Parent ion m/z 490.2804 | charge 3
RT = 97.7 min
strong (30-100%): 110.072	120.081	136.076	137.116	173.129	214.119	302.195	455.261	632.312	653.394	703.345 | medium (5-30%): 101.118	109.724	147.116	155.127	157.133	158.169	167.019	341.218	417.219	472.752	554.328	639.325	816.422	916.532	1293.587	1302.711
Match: VNVAGLVLAGSADFK[Label:13C(6)15N(2)]
Match confidence: 99%
Theoretical neutral mass: 1467.8177 Da | Mass error: +1.2 ppm | Bonds covered: 8 of 14 | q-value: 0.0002 | Organism: Homo sapiens | Neutral mass: 1467.819 Da | Residues the ladder does not order: V1-N2, V3-L6, G10-A12
Peak labels: 120.081: Imm-F, 137.116: y1-18, 155.127: y1, 214.119: b2, 302.195: y2, 341.218: VAGL internal, 417.219: y3, 554.328: b6, 632.312: y6, 653.394: b7, 703.345: y7, 816.422: y8

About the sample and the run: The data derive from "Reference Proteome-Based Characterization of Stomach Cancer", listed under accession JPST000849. The sample under study is from Homo sapiens. Quantitative proteomic characterization of stomach (gastric) cancer cell lines using a SILAC-labelled reference proteome as an internal standard. Several gastric cancer cell lines (SNU-1, SNU-5, SNU-16, MKN-45, MKN-74) were analysed with replicates and peptide fractionation. Sample details: strain: SNU-1; material: cells; health: stomach cancer; fraction: fraction 7. Cleavage enzyme: trypsin. These are HCD spectra acquired on Q Exactive.